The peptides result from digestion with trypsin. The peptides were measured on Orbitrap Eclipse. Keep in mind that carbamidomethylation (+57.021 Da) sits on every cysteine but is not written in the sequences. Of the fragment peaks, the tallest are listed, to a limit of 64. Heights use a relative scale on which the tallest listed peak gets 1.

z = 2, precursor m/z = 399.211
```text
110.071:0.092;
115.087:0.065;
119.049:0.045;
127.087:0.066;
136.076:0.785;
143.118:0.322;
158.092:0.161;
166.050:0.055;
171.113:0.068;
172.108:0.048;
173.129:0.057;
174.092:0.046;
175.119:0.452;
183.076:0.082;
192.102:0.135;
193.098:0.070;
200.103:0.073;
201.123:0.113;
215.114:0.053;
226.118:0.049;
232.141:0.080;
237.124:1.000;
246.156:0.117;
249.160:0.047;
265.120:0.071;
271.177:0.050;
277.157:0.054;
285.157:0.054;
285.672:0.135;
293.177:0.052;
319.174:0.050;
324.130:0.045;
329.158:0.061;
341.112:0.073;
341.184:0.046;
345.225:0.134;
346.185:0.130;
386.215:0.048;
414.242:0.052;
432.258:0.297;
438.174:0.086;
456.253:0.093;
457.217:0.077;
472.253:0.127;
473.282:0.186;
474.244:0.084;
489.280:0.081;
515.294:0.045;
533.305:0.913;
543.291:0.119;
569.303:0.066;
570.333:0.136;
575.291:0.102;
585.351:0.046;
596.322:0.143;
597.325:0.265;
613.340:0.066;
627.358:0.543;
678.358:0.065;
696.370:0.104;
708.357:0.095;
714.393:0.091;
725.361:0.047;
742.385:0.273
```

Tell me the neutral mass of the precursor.
The m/z less the proton mass (1.00728), all multiplied by 2, is 796.407 Da.

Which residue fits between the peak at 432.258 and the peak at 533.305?
The two peaks differ by 101.047; this matches threonine (T), residue mass 101.048.

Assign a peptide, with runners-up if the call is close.
TYTGSIR (very strong, 98%)

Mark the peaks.
136.076: imm. Y; 158.092: y1-17; 173.129: internal SI-28; 175.119: y1; 201.123: internal SI; 237.124: a2; 265.120: b2; 271.177: y2-17; 432.258: y4; 515.294: y5-18; 533.305: y5; 678.358: y6-18; 696.370: y6

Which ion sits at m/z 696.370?
m/z 696.370 is assigned as y6, that is, the last 6 residues (YTGSIR), charge 1+.

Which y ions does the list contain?
y1, y4, y5 and y6.

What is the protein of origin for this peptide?
Putative S-adenosyl-L-methionine-dependent methyltransferase Rv0726c (Rv0726c, P9WFI7), residues 2 to 8.